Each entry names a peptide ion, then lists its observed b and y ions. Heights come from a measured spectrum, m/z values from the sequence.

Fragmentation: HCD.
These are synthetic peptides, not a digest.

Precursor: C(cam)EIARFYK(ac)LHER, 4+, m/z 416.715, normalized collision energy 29
(175.12,300) <y1>
(221.11,260) <y3^2>
(277.66,100) <y4^2>
(290.08,100) <b2>
(304.16,300) <y2>
(362.71,100) <y5^2>
(397.55,310) <y8^3>
(421.23,999) <y9^3>
(441.22,699) <y3>
(444.24,80) <y6^2>
(458.93,929) <y10^3>
(501.94,220) <y11^3>
(517.77,100) <y7^2>
(554.30,490) <y4>
(595.83,160) <y8^2>
(631.34,729) <y9^2>
(687.89,120) <y10^2>
(724.41,130) <y5>
(887.47,20) <y6>
(940.43,30) <b7>

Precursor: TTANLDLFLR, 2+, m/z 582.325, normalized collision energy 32
(203.10,529) <b2>
(274.14,40) <b3>
(288.20,120) <y2>
(388.18,100) <b4>
(435.27,240) <y3>
(445.76,10) <y7^2>
(501.27,50) <b5>
(548.36,539) <y4>
(663.38,839) <y5>
(776.47,410) <y6>
(890.51,609) <y7>
(961.55,999) <y8>
(1062.59,50) <y9>

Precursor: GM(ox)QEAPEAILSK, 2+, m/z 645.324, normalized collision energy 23
(147.11,40) <y1>
(205.06,320) <b2>
(234.14,160) <y2>
(333.12,200) <b3>
(347.23,320) <y3>
(379.23,70) <y7^2>
(414.74,20) <y8^2>
(460.31,80) <y4>
(462.17,300) <b4>
(531.35,50) <y5>
(533.20,390) <b5>
(543.30,539) <y10^2>
(616.81,90) <y11^2>
(660.39,10) <y6>
(757.45,999) <y7>
(759.30,10) <b7>
(828.48,639) <y8>
(830.33,40) <b8>
(943.42,170) <b9>
(957.53,350) <y9>
(1056.50,90) <b10>
(1085.58,450) <y10>
(1143.54,20) <b11>

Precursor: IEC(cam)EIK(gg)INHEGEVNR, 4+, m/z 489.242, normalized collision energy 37
(175.12,210) <y1>
(243.13,210) <b2>
(289.16,140) <y2>
(388.23,220) <y3>
(403.16,180) <b3>
(420.70,310) <y7^2>
(477.72,230) <y8^2>
(517.27,100) <y4>
(532.21,100) <b4>
(534.27,180) <y9^2>
(574.29,999) <y5>
(645.29,20) <b5>
(655.33,310) <y10^2>
(703.34,669) <y6>
(711.88,100) <y11^2>
(776.40,50) <y12^2>
(840.40,290) <y7>
(954.44,340) <y8>
(1067.52,190) <y9>
(1309.66,20) <y10>

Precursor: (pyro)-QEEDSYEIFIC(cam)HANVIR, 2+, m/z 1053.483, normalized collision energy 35
(175.12,300) <y1>
(241.08,320) <b2>
(288.20,90) <y2>
(370.12,260) <b3>
(387.27,50) <y3>
(485.15,400) <b4>
(491.77,20) <y8^2>
(501.31,140) <y4>
(565.30,120) <y9^2>
(572.18,709) <b5>
(572.35,270) <y5>
(621.84,80) <y10^2>
(709.41,410) <y6>
(735.25,70) <b6>
(811.41,40) <y13^2>
(864.29,220) <b7>
(869.44,859) <y7>
(977.37,50) <b8>
(982.53,549) <y8>
(1129.59,999) <y9>
(1242.68,390) <y10>
(1371.72,270) <y11>
(1534.78,50) <y12>
(1621.82,30) <y13>

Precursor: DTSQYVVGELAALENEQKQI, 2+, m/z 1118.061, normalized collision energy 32
(217.08,470) <b2>
(260.16,140) <y2>
(304.11,40) <b3>
(388.26,450) <y3>
(432.17,529) <b4>
(516.31,160) <y4>
(595.24,999) <b5>
(645.36,100) <y5>
(694.30,549) <b6>
(759.40,310) <y6>
(793.37,170) <b7>
(850.39,60) <b8>
(888.44,220) <y7>
(979.44,100) <b9>
(1001.53,200) <y8>
(1072.56,240) <y9>
(1092.52,50) <b10>
(1143.60,190) <y10>
(1163.56,40) <b11>
(1234.59,20) <b12>
(1256.68,100) <y11>
(1385.73,40) <y12>
(1442.75,130) <y13>
(1541.82,20) <y14>

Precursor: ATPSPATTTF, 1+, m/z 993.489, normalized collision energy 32
(267.13,130) <y2>
(270.14,310) <b3>
(357.18,90) <b4>
(454.23,400) <b5>
(525.27,100) <b6>
(626.31,80) <b7>
(637.32,999) <y6>
(724.35,60) <y7>
(821.40,519) <y8>

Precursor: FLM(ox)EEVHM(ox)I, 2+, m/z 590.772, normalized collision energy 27
(261.16,410) <b2>
(279.14,140) <y2>
(408.20,170) <b3>
(416.20,310) <y3>
(460.70,340) <y7^2>
(515.26,160) <y4>
(517.24,250) <y8^2>
(525.23,80) <b8^2>
(537.24,40) <b4>
(644.31,130) <y5>
(666.28,40) <b5>
(765.35,30) <b6>
(773.35,460) <y6>
(920.39,999) <y7>
(1033.47,100) <y8>

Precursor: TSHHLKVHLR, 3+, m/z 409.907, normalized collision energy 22
(175.12,136) <y1>
(189.09,185) <b2>
(213.13,148) <y3^2>
(262.67,345) <y4^2>
(288.20,37) <y2>
(326.15,74) <b3>
(326.72,74) <y5^2>
(352.70,222) <b6^2>
(383.26,185) <y6^2>
(402.23,148) <b7^2>
(425.26,321) <y3>
(451.79,913) <y7^2>
(463.20,74) <b4>
(520.32,999) <y8^2>
(524.33,321) <y4>
(527.30,62) <b9^2>
(563.83,419) <y9^2>
(576.29,160) <b5>
(652.43,74) <y5>
(765.51,49) <y6>

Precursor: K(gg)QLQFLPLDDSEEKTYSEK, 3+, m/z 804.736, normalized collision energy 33
(147.11,350) <y1>
(363.19,270) <y3>
(371.20,310) <b2>
(484.29,240) <b3>
(485.28,70) <b7^2>
(526.25,140) <y4>
(550.76,80) <y9^2>
(608.27,110) <y10^2>
(612.35,350) <b4>
(627.30,480) <y5>
(665.79,180) <y11^2>
(722.33,110) <y12^2>
(755.39,290) <y6>
(759.41,719) <b5>
(770.85,999) <y13^2>
(827.40,160) <y14^2>
(872.50,440) <b6>
(884.44,280) <y7>
(1013.48,120) <y8>
(1100.51,380) <y9>
(1215.54,220) <y10>
(1330.56,440) <y11>
(1443.65,150) <y12>
(1540.70,679) <y13>

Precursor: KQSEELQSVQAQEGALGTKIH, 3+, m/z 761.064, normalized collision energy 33
(156.08,999) <y1>
(257.16,50) <b2>
(269.16,270) <y2>
(334.71,50) <y6^2>
(344.19,60) <b3>
(358.18,30) <b6^2>
(370.23,20) <y7^2>
(397.26,130) <y3>
(398.74,50) <y8^2>
(422.21,60) <b7^2>
(465.73,130) <b8^2>
(473.24,60) <b4>
(498.30,80) <y4>
(515.26,30) <b9^2>
(527.29,40) <y10^2>
(555.32,390) <y5>
(602.28,180) <b5>
(614.81,90) <b11^2>
(626.84,30) <y12^2>
(668.41,200) <y6>
(715.36,230) <b6>
(739.45,60) <y7>
(743.36,40) <b13^2>
(771.87,20) <b14^2>
(796.47,340) <y8>
(843.42,200) <b7>
(925.51,200) <y9>
(930.45,200) <b8>
(1029.52,190) <b9>
(1053.57,60) <y10>
(1124.61,130) <y11>
(1157.58,80) <b10>
(1228.62,50) <b11>
(1252.66,40) <y12>

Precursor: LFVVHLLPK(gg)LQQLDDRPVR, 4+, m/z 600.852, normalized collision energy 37
(175.12,120) <y1>
(186.12,40) <y3^2>
(261.16,410) <b2>
(264.17,140) <y4^2>
(298.68,20) <b5^2>
(321.69,340) <y5^2>
(360.23,70) <b3>
(371.24,150) <y3>
(435.74,30) <y7^2>
(459.30,20) <b4>
(499.77,80) <y8^2>
(526.96,300) <y12^3>
(527.34,130) <y4>
(563.80,180) <y9^2>
(564.66,30) <y13^3>
(596.36,220) <b5>
(620.34,300) <y10^2>
(642.37,170) <y5>
(648.04,230) <y15^3>
(681.06,50) <y16^3>
(709.44,220) <b6>
(714.08,30) <y17^3>
(741.41,140) <y11^2>
(757.40,20) <y6>
(763.11,50) <y18^3>
(789.94,999) <y12^2>
(822.52,90) <b7>
(846.48,599) <y13^2>
(903.02,450) <y14^2>
(971.55,150) <y15^2>
(998.54,30) <y8>
(1021.09,50) <y16^2>

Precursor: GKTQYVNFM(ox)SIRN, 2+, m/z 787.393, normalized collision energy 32
(133.06,40) <y1>
(186.12,999) <b2>
(287.17,290) <b3>
(289.16,220) <y2>
(402.25,70) <y3>
(415.23,170) <b4>
(489.28,230) <y4>
(543.26,80) <b9^2>
(578.29,160) <b5>
(636.31,210) <y5>
(677.36,150) <b6>
(758.88,70) <y12^2>
(783.38,310) <y6>
(897.42,729) <y7>
(996.49,629) <y8>
(1159.56,649) <y9>
(1287.61,260) <y10>
(1388.66,290) <y11>

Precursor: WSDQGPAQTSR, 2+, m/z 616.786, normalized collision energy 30
(175.12,100) <y1>
(262.15,90) <y2>
(274.12,200) <b2>
(330.18,70) <y6^2>
(363.20,250) <y3>
(389.15,150) <b3>
(422.72,30) <y8^2>
(480.23,30) <y9^2>
(491.26,130) <y4>
(517.20,60) <b4>
(562.29,80) <y5>
(574.23,30) <b5>
(659.35,599) <y6>
(716.37,999) <y7>
(844.43,320) <y8>
(959.45,539) <y9>
(1046.49,549) <y10>